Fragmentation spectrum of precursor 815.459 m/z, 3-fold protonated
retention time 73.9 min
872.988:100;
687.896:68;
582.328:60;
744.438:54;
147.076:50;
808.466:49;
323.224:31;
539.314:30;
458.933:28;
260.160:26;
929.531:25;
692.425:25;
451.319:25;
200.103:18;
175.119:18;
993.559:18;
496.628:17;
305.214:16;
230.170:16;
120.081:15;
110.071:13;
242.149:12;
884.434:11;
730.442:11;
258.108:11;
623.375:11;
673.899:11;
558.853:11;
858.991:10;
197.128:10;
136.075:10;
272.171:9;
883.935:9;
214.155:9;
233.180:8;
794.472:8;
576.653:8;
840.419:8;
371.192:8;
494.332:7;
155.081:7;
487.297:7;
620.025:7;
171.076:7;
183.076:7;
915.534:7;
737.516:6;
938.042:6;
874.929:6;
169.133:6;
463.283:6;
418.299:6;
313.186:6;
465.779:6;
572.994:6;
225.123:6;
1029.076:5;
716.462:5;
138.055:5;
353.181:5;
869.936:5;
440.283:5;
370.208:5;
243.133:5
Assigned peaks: {"147.076": "y(1) +Q", "260.160": "y(2) +I", "737.516": "b(1) +[TMTpro]-K[TMTpro]", "494.332": "b(3)^2 +LH", "558.853": "b(4)^2 +E", "623.375": "b(5)^2 +E", "687.896": "b(6)^2 +E", "744.438": "b(7)^2 +I", "808.466": "b(8)^2 +Q", "872.988": "b(9)^2 +E", "929.531": "b(10)^2 +L", "993.559": "b(11)^2 +Q", "1029.076": "b(12)^2 +A", "242.149": "y(2)-18", "243.133": "y(2)-17", "370.208": "y(3)-18", "371.192": "y(3)-17", "200.103": "internal-QA", "258.108": "internal-QE", "313.186": "internal-LQA", "110.071": "Imm-H", "305.214": "intact tag"}
Match: [TMTpro]-K[TMTpro]LHEEEIQELQAQIQ (confidence 99%)
Mods: a TMTpro tag on the N-terminus and a TMTpro tag on K1; Monoisotopic mass: 2443.3568 Da; Bond coverage: 13 of 14; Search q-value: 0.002; Species: Homo sapiens; Termini: one end was not made by the enzyme

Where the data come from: Source species: Homo sapiens. The protein sample was treated with trypsin for digestion. Acquisition: HCD on Orbitrap Exploris 480.